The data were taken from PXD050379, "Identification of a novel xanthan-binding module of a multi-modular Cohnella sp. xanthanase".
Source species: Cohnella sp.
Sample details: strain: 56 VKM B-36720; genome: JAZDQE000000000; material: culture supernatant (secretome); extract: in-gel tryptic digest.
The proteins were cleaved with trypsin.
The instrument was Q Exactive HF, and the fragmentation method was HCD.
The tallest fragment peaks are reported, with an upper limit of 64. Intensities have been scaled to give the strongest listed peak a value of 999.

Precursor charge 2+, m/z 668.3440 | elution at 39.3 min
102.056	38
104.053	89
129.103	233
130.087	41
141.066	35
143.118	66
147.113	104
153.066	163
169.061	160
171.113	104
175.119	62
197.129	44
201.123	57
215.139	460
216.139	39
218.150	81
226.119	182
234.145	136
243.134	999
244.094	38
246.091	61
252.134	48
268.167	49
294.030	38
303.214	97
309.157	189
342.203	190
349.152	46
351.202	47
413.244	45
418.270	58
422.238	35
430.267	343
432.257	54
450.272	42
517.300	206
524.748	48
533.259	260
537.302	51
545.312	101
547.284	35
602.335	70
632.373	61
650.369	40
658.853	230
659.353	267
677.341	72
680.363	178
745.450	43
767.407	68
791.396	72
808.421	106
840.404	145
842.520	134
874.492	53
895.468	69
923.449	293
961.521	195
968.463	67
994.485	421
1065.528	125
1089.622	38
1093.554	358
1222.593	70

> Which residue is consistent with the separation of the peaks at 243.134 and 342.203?
A gap of 99.069 fits valine (V), residue mass 99.068.

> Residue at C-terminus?
That is lysine (K).

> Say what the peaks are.
ion	m/z
y1 +K	147.113
y2 +S	234.145
y4 +PV	430.267
y5 +S	517.300
y6 +Y	680.363
y7 +Q	808.421
y8 +D	923.449
y9 +A	994.485
y10 +V	1093.554
y10++	547.284
y11 +E	1222.593
b2 +IE	243.134
b3 +V	342.203
b4 +A	413.244
y1-H2O	129.103
y1-NH3	130.087
y7-NH3	791.396
a2	215.139
internal VA-CO	143.118
internal VA	171.113
internal PV	197.129
internal DQ	244.094
immonium E	102.056

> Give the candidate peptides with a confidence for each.
IEVADQYSPVSK (0.99)

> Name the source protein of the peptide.
Stalk domain-containing protein (KB449_04180, A0ABT6TE67, Cohnella hashimotonis), residues 208 to 219.